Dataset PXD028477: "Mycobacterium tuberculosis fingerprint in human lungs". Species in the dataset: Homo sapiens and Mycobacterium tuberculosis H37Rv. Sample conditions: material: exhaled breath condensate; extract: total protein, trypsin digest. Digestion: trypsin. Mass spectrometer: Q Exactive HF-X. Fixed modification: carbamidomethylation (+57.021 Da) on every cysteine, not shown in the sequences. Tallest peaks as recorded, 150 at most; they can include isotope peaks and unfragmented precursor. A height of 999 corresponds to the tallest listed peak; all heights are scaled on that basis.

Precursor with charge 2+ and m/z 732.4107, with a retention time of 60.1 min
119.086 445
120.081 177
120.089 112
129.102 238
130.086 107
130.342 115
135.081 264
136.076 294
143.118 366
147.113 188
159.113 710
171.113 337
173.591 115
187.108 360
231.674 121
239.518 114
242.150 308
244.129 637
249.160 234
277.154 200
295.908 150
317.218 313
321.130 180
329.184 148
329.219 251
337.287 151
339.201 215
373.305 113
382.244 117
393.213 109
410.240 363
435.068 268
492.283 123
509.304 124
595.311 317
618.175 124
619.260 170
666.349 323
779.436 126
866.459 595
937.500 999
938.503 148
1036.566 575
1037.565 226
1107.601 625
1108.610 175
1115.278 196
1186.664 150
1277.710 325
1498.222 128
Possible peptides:
1. SVGLAVASLAYDGIK [confident]
Mods: none
Chemical formula: C66H110N16O21
Calculated monoisotopic mass: 1462.8031 Da
Precursor mass error: +2.5 ppm
Share of listed intensity explained: 69%
Backbone bonds with an ion: 11 of 14
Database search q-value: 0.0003
Taxon: Mycobacterium tuberculosis
Observed mass: 1462.807 Da
Residues whose order the peaks leave open: S1-V2, Y11-D12, G13-I14
Fragment assignments: 129.10 (y1-H2O), 130.09 (y1-NH3), 136.08 (immonium Y), 143.12 (int. GL-CO), 147.11 (y1), 159.11 (a2), 171.11 (int. GL), 187.11 (b2), 242.15 (int. GLA), 244.13 (b3), 317.22 (y3), 329.18 (int. AVAS), 339.20 (b4-H2O), 410.24 (b5-H2O), 509.30 (b6-H2O), 595.31 (y5), 666.35 (y6), 779.44 (y7), 866.46 (y8), 937.50 (y9), 938.50 (y9 iso1), 1036.57 (y10), 1037.57 (y10 iso1), 1107.60 (y11), 1108.61 (y11 iso1), 1277.71 (y13)